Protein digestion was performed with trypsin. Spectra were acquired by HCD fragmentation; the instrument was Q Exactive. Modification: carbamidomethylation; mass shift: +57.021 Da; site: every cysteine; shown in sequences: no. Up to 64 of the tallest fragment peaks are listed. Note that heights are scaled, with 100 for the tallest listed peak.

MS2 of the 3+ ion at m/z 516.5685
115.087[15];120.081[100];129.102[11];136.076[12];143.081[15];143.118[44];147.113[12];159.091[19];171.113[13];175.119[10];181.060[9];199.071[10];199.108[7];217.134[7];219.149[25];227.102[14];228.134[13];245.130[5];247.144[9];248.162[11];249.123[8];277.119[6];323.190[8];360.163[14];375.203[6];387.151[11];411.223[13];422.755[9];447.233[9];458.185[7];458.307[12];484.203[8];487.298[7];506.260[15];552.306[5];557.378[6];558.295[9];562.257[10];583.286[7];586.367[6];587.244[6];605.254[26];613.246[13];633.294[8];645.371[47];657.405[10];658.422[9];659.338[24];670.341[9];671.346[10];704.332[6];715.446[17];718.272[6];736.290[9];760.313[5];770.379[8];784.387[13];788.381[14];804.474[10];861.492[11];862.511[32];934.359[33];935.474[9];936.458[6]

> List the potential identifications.
1. AAEDPEFETFYTK	secure

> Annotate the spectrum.
y1 (147.113) | y2 (248.162) | y3 (411.223) | y4 (558.295) | y5 (659.338) | y6 (788.381) | b2 (143.081) | b4 (387.151) | b5 (484.203) | b6 (613.246) | b7 (760.313) | y1-H2O (129.102) | a2 (115.087) | F immonium (120.081) | Y immonium (136.076)

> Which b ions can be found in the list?
b2, b4, b5, b6 and b7.

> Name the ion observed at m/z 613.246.
Peak m/z 613.246 -> b6: the first 6 residues (AAEDPE), charge 1+.